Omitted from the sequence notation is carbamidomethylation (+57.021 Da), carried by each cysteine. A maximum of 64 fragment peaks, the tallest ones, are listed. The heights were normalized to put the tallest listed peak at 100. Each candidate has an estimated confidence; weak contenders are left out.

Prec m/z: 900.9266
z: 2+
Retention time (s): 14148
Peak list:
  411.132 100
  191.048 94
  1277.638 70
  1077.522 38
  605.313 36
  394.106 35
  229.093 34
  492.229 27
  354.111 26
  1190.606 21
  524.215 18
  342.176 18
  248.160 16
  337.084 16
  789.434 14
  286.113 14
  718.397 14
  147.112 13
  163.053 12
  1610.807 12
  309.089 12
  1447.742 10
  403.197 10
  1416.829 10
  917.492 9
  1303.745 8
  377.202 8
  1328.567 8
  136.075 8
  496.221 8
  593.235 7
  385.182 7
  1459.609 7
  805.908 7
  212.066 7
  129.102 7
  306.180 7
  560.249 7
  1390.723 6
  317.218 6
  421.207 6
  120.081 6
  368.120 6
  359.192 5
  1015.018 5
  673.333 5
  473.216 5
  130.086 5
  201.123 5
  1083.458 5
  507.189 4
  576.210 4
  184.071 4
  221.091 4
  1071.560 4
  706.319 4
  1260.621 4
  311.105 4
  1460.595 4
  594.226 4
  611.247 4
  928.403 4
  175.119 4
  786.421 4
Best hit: [Carbamyl]-M[Oxidation]YGISLCQAILDETK
Confidence: confident, 99%
Mods: carbamylation on the N-terminus and oxidation on M1 | Error: -2.6 ppm | Cleavages seen: 14 of 14 | Source protein: Annexin A1 (ANXA1, P04083) | Residues: 318-332 | Taxon: Homo sapiens | Order not shown by the fragments: none
Marked peaks: y1-H2O at 129.102 | y1-NH3 at 130.086 | imm Y at 136.075 | y1 at 147.112 | a1 at 163.053 | b1 at 191.048 | internal IS at 201.123 | internal YG at 221.091 | y2 at 248.160 | b2 at 354.111 | y3-H2O at 359.192 | y3 at 377.202 | b3 at 411.132 | internal YGIS at 421.207 | internal LCQA at 473.216 | y4 at 492.229 | a4 at 496.221 | b4 at 524.215 | b5-H2O at 593.235 | y5 at 605.313 | b5 at 611.247 | b6-H2O at 706.319 | y6 at 718.397 | y7 at 789.434 | y14^2 at 805.908 | y8 at 917.492 | y9 at 1077.522 | b9 at 1083.458 | y10 at 1190.606 | y11-NH3 at 1260.621 | y11 at 1277.638 | y12 at 1390.723 | y13 at 1447.742 | y14 at 1610.807

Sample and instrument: Species of origin: Homo sapiens. Sample details: material: cell line; strain: 59M. Proteins were subjected to digestion with trypsin. How were the ions fragmented? By HCD.